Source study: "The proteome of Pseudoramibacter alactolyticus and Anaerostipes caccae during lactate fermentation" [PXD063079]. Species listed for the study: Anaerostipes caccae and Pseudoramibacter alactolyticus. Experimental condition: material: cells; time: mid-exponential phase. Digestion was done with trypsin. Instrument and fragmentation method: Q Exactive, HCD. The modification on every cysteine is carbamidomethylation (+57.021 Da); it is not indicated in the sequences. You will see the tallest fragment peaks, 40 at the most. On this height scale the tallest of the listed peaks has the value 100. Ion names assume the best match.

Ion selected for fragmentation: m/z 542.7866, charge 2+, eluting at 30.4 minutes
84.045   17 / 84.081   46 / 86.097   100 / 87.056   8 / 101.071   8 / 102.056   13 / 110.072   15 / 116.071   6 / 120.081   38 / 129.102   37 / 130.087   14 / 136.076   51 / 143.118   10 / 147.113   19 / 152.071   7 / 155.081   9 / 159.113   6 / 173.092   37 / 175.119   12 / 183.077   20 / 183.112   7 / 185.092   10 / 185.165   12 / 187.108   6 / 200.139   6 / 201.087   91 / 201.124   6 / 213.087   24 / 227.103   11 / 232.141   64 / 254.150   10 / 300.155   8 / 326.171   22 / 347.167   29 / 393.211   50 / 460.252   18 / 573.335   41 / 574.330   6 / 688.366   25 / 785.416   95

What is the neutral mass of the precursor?
1083.559 Da, calculated as (m/z − 1.00728) × 2.

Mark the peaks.
84.05: Imm-E-H2O, 86.10: Imm-L/I, 102.06: a1, 173.09: a2, 175.12: y1, 183.08: b2-H2O, 185.09: internal PD-CO, 201.09: b2, 213.09: internal PD, 232.14: y2, 300.16: b3, 326.17: internal PDL, 347.17: y3, 393.21: y7++, 460.25: y4, 573.34: y5, 688.37: y6, 785.42: y7

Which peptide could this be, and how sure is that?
{"EAVPDLLN[Deamidated]GR": 0.99}